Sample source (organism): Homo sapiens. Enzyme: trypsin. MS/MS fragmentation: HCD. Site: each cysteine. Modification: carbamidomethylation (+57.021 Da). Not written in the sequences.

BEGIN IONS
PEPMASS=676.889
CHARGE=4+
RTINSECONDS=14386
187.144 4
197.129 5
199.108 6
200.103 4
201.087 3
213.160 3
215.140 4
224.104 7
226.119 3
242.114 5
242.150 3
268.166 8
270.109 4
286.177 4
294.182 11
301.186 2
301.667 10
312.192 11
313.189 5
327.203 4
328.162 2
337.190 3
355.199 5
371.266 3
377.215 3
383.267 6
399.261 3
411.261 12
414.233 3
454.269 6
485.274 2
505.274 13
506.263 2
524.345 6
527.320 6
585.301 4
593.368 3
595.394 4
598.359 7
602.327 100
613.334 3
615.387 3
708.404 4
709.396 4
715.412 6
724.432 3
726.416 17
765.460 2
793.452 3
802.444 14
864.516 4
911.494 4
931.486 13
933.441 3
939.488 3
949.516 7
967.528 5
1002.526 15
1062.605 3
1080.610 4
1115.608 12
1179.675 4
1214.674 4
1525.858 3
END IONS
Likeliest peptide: LTALQAQPGSIVPTLVLAESLPGATTR
Chance of being right: 99%
Alternative assignments: none found
Molecular formula: C120H206N32O38 | Calculated mass: 2703.5171 Da | Bond coverage: 18 of 26 | Species: Homo sapiens | Neutral mass: 2703.527 Da | Order taken from the database: L1-T2, P8-S10, P13-L15, G23-A24, T25-R27
Marked peaks:
y3+: 377.215
y5+: 505.274
y6+: 602.327
y6++: 301.667
y7+: 715.412
y8+: 802.444
y9+: 931.486
y10+: 1002.526
y11+: 1115.608
y12+: 1214.674
y15+: 1525.858
b2+: 215.140
b3+: 286.177
b4+: 399.261
b5+: 527.320
b6+: 598.359
b7+: 726.416
b10+: 967.528
b11+: 1080.610
b12+: 1179.675
y6-NH3+: 585.301
b2-H2O+: 197.129
b3-H2O+: 268.166
b7-H2O+: 708.404
b7-NH3+: 709.396
b10-H2O+: 949.516
b11-H2O+: 1062.605
a2+: 187.144
a4+: 371.266
int(PT): 199.108
int(QA): 200.103
int(AE): 201.087
int(IV): 213.160
int(PGS-H2O): 224.104
int(QP): 226.119
int(PGS): 242.114
int(LQ): 242.150
int(PTL-H2O): 294.182
int(PTL): 312.192
int(ALQ): 313.189
int(QAQ): 328.162
int(PGSI): 355.199
int(IVPT): 411.261
int(TALQ): 414.233
int(PGSIV): 454.269
int(PTLVL): 524.345